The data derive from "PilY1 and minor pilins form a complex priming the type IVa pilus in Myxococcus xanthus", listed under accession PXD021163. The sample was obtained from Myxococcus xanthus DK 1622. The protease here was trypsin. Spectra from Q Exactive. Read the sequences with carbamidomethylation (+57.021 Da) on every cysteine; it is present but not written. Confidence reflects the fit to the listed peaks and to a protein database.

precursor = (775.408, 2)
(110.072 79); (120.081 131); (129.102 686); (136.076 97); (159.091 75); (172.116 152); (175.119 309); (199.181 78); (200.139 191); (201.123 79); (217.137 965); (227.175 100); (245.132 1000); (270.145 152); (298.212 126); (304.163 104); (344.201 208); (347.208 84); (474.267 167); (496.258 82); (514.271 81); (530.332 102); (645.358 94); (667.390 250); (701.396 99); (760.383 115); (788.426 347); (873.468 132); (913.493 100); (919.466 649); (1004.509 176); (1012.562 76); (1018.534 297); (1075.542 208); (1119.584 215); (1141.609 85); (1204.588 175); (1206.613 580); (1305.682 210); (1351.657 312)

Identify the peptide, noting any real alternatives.
MLVSTVMSNIGLER (0.99)

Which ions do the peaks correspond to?
m/z 175.12: y1
m/z 304.16: y2
m/z 474.27: y4
m/z 701.40: y6
m/z 788.43: y7
m/z 919.47: y8
m/z 1018.53: y9
m/z 1119.58: y10
m/z 1206.61: y11
m/z 1305.68: y12
m/z 245.13: b2
m/z 344.20: b3
m/z 514.27: b5-H2O
m/z 217.14: a2
m/z 201.12: TV internal